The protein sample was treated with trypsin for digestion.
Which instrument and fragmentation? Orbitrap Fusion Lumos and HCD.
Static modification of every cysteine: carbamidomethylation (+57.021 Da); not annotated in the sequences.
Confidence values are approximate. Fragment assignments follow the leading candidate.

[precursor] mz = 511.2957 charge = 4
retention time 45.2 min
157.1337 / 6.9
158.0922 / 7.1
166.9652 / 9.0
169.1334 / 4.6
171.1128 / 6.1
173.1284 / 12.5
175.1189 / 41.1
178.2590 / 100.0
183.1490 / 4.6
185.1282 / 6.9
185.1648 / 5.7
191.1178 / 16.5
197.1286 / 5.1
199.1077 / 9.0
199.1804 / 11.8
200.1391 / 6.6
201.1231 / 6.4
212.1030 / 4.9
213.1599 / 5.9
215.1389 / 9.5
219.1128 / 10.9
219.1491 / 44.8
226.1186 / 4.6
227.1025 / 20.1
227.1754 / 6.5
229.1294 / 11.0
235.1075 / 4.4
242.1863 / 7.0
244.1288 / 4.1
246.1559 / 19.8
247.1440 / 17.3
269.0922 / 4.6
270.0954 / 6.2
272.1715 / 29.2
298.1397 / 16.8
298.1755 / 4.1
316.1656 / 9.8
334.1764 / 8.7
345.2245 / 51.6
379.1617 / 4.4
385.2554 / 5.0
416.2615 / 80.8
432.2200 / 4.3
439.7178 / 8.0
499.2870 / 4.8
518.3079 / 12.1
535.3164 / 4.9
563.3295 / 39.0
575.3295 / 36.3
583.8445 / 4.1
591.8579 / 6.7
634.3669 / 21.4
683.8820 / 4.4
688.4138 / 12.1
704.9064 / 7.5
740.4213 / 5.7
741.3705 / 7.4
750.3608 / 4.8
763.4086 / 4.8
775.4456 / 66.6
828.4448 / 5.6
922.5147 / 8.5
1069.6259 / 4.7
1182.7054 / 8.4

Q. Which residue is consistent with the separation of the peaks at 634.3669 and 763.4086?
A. For a gap of 129.0417, the match is glutamate (E), with residue mass 129.0426.

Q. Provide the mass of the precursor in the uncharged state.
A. Computed: 2041.154 Da. Method: (m/z − 1.00728) × 4.

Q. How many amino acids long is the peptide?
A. The peptide is 19 residues long.

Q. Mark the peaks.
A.
416.2615	y4
345.2245	y3
175.1189	y1
563.3295	y5
634.3669	y6
246.1559	y2
298.1397	internal-PEA
229.1294	y2-NH3
1182.7054	b11
704.9064	b13++
158.0922	y1-NH3
157.1337	a2
185.1282	b2
591.8579	b11++
740.4213	b14++
828.4448	b8
535.3164	b10++
499.2870	b5
763.4086	y7
1069.6259	b10

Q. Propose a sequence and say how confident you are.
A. IAKGETLDKLLPEAFAVAR (secure, 99%)

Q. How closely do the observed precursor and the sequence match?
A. Calculated m/z: 511.2966; error: -1.7 ppm.

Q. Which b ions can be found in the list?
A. b2, b5, b8, b10, b11, b13 and b14.